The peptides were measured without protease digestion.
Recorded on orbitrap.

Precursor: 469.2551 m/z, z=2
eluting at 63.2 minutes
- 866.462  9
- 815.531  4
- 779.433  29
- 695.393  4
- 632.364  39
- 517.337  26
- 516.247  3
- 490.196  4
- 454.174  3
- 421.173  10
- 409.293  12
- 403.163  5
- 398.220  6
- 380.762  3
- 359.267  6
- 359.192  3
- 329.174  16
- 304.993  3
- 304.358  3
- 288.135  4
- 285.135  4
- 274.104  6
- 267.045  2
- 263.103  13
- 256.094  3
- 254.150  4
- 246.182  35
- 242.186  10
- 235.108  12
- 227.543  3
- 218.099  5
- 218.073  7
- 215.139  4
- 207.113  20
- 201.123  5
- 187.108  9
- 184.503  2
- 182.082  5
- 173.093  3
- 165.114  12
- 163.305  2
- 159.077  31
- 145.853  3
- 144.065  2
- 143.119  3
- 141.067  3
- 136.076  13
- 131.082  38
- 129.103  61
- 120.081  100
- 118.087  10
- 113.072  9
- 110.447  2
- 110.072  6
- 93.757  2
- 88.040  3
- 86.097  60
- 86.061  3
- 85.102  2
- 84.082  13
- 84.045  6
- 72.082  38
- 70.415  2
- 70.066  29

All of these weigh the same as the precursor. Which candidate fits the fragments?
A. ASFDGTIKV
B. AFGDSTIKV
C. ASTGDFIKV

Answer: A

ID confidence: 99%
Assignments:
imm(F): 120.081
imm(L/I): 86.097
y6: 632.364
a2: 131.082
imm(V): 72.082
y2: 246.182
b2: 159.077
y7: 779.433
y5: 517.337
int SF-CO: 207.113
int FD: 263.103
imm(K-NH3): 84.082
int SF: 235.108
b4: 421.173
int IK: 242.186
y1: 118.087
y8: 866.462
int DGT: 274.104
y3: 359.267
b4-H2O: 403.163
b3-H2O: 288.135
int TI: 215.139
int DGT-H2O: 256.094
imm(D): 88.040
b2-H2O: 141.067